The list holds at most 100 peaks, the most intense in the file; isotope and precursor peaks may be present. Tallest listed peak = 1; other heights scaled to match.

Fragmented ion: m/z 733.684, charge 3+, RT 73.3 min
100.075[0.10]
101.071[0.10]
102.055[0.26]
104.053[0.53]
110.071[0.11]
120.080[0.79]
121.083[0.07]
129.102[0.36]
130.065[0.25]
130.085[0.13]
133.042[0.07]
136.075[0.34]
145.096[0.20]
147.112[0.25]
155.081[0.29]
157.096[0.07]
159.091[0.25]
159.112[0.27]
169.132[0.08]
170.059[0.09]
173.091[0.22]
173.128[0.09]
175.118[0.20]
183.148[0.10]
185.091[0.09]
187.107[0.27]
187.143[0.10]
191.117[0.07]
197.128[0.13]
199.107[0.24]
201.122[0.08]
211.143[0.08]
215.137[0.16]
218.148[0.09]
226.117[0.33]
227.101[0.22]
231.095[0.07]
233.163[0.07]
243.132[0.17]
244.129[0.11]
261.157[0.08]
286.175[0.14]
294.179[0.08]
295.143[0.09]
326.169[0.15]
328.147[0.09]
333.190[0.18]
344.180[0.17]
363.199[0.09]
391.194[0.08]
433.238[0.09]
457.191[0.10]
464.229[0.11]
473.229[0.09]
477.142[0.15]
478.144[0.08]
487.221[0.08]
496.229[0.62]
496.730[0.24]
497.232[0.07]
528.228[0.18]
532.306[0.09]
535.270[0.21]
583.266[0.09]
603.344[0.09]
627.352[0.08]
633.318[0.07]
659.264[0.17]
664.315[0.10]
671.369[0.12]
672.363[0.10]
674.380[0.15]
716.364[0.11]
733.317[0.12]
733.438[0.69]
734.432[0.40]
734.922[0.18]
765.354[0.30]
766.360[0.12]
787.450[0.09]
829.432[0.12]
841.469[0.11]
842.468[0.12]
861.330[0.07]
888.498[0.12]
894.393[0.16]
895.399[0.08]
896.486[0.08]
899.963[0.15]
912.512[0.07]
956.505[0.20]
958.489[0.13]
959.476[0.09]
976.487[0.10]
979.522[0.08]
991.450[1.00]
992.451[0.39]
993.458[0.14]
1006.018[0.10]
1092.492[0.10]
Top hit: ATAFLETLEMTPETEAMWK
Confidence: firm
Modified residues: none | Calculated mass: 2198.0275 Da | Explained intensity: 61% | Cleavages seen: 14 of 18 | From protein: Intraflagellar transport protein 172 homolog (IFT172, Q9UG01) | Location: 611-629 | Taxon: Homo sapiens | Order taken from the database: A1-T2, L5-E6, T7-E9
Fragment matches:
991.450: y8
120.080: immonium F
496.229: y8^2
104.053: immonium M
992.451: y8 iso1
129.102: y1-H2O
226.117: b3-H2O
765.354: y6
155.081: b2-H2O
102.055: immonium E
147.112: y1
159.091: immonium W
496.730: y8^2 iso1
199.107: internal-TP
173.091: b2
227.101: internal-PE
535.270: y4
145.096: a2
333.190: y2
528.228: internal-PETEA
659.264: internal-PETEAM
344.180: internal-LET
243.132: internal-LE
894.393: y7
215.137: internal-TL
326.169: internal-LET-H2O
993.458: y8 iso2
958.489: b9-H2O
197.128: internal-TL-H2O
130.085: y1-NH3
766.360: y6 iso1
829.432: b8-H2O
464.229: y3
244.129: b3
716.364: b7-H2O
187.143: internal-TL-CO
664.315: y5
1092.492: y9
976.487: b9
457.191: internal-PETE
363.199: a4
328.147: internal-TPE
895.399: y7 iso1
487.221: y8-H2O^2
391.194: b4
261.157: internal-FL
121.083: immonium F iso1
497.232: y8^2 iso2
633.318: b6
233.163: internal-FL-CO
231.095: internal-ET

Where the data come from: Taxon: Homo sapiens. Experimental condition: material: ejaculated spermatozoa. The protease here was trypsin. Acquired with HCD fragmentation.